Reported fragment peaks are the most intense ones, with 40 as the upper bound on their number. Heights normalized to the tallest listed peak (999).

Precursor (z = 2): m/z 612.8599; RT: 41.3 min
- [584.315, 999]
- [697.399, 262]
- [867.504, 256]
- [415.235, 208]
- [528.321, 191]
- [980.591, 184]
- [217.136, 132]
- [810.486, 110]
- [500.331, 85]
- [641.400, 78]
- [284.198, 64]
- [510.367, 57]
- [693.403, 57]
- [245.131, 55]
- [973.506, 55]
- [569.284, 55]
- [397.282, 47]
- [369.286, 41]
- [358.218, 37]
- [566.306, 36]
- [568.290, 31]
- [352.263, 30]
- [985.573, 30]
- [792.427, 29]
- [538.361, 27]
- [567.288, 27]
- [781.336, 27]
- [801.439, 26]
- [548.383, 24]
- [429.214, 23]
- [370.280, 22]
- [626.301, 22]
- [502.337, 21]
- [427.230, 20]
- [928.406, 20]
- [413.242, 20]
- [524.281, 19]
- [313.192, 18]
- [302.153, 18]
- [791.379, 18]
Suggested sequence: MILGLLPPSAGR
ID confidence: probable
Molecular formula: C55H97N15O14S | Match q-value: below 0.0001 | Protein: ABC transporter ATP-binding protein (CCNA_03408, A0A0H3CC83) | Observed mass: 1223.705 Da
Annotation: 217.136 a2 | 245.131 b2 | 284.198 int. ILG | 358.218 b3 | 397.282 int. ILGL | 415.235 b4 | 528.321 b5 | 566.306 y6-18 | 567.288 y6-17 | 584.315 y6 | 641.400 b6 | 697.399 y7 | 810.486 y8 | 867.504 y9 | 980.591 y10

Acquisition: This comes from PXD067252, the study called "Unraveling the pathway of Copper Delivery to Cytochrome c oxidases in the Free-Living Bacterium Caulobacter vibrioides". Organism(s): Caulobacter vibrioides NA1000. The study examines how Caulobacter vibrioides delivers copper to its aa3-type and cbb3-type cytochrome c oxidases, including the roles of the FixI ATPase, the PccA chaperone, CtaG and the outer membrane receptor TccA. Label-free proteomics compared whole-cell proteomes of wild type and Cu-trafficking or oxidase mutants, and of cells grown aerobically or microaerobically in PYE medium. Sample conditions: strain: NA1000; material: whole cells. Enzymatic digestion was performed using trypsin. The instrument used was timsTOF Pro.